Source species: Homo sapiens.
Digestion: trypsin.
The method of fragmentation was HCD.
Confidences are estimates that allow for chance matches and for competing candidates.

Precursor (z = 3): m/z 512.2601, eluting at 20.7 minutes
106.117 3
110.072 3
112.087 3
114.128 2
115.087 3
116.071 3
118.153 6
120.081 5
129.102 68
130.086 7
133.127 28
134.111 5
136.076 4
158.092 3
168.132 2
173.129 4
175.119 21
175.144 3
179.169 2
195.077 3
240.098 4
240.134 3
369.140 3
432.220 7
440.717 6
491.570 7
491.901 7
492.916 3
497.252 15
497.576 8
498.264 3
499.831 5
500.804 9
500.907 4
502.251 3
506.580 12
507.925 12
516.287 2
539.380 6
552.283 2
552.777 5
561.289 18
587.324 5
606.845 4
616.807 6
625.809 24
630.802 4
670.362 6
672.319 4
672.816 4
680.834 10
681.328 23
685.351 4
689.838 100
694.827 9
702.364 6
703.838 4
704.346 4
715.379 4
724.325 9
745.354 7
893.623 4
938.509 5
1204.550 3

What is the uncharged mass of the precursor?
From (m/z − 1.00728) × 3 we get 1533.758 Da.

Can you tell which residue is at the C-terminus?
R, that is, arginine.

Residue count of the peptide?
11 residues long.

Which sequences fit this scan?
RQQELRYEQER - fairly confident, 90%

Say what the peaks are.
112.087 (R-NH3 immonium), 136.076 (Y immonium), 158.092 (y1-NH3), 175.119 (y1), 432.220 (y3), 440.717 (y6²⁺), 552.283 (b8²⁺), 552.777 (y8-H2O²⁺), 616.807 (y9-H2O²⁺), 625.809 (y9²⁺), 672.319 (b10-NH3²⁺), 672.816 (b10-NH3²⁺ iso1), 680.834 (b10²⁺), 681.328 (y10-NH3²⁺), 689.838 (y10²⁺), 724.325 (y5)

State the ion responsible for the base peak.
Identity of m/z 689.838: y10²⁺ - the last 10 residues (QQELRYEQER), charge 2+.

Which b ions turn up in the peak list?
b8 and b10.

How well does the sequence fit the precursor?
Theoretical m/z 512.2622; mass error -4.1 ppm.